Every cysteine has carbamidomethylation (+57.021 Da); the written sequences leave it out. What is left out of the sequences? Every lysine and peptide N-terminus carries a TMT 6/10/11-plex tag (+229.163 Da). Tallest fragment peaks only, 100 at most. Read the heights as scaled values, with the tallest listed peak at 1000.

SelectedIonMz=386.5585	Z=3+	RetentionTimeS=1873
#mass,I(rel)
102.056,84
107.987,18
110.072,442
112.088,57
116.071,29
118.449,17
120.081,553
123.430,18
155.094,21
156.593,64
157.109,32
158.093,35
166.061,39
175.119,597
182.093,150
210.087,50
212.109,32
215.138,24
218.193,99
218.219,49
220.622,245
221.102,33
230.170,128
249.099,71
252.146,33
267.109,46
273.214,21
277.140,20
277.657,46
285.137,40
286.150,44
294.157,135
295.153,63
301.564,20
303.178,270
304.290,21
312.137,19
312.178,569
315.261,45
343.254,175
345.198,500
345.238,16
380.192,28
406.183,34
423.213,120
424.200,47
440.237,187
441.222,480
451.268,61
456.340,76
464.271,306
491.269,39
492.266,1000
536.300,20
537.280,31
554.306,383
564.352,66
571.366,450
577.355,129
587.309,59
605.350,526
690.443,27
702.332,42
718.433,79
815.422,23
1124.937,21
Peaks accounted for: 175.119 y1, 303.178 y2, 440.237 y3, 220.622 y3²⁺, 587.309 y4, 294.157 y4²⁺, 702.332 y5, 815.422 y6, 343.254 b1, 456.340 b2, 571.366 b3, 718.433 b4, 157.109 y1-H2O, 158.093 y1-NH3, 286.150 y2-NH3, 423.213 y3-NH3, 212.109 y3-NH3²⁺, 315.261 a1, 690.443 a4, 110.072 immonium H, 112.088 immonium R-NH3, 120.081 immonium F, 230.170 cleaved tag
Proposed sequence: ILDFHQR
Reliability: very high
PTMs: only the fixed ones | Molecular formula: C50[13C]4H85N14[15N]O13 | Calculated mass: 1156.6556 Da | Precursor mass error: -1.6 ppm | Matched intensity: 42% | Backbone bonds with an ion: 6 of 6

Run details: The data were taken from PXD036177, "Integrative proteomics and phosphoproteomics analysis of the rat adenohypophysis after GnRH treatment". Sample organism: Rattus norvegicus. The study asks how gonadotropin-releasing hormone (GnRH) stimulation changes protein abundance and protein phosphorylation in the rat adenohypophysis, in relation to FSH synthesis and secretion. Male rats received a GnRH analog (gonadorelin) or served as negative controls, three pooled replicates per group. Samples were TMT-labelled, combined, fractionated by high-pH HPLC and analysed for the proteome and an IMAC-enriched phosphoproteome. Sample details: material: adenohypophysis; multiplexed conditions: negative control and GnRH (gonadorelin) treated. Proteolytic enzyme: trypsin. Spectra were acquired by HCD fragmentation; the instrument was Q Exactive HF.